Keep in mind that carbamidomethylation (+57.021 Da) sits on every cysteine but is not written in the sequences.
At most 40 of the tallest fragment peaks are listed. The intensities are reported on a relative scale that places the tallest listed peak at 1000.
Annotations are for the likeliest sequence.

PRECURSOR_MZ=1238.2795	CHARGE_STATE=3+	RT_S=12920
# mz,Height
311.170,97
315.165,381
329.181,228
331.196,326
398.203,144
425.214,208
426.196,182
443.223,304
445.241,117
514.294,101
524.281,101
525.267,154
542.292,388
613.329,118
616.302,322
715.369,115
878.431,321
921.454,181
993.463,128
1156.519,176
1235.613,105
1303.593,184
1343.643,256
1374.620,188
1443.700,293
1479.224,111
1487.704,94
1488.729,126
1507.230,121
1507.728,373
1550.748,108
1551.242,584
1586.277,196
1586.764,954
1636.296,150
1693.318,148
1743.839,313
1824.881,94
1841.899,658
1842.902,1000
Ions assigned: none
Best match: not identified
Precursor neutral mass: 3711.817 Da

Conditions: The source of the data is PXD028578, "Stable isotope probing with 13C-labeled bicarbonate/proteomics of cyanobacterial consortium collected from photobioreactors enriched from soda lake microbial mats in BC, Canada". In terms of species, the sample is from Phormidium sp. OSCR. Recorded for this sample: material: cell pellet; treatment: 13C-bicarbonate (2% 13C); setting: stirred photobioreactor, 16:8 h light:dark. The digest was prepared with trypsin. Instrument and fragmentation method: Q Exactive, HCD.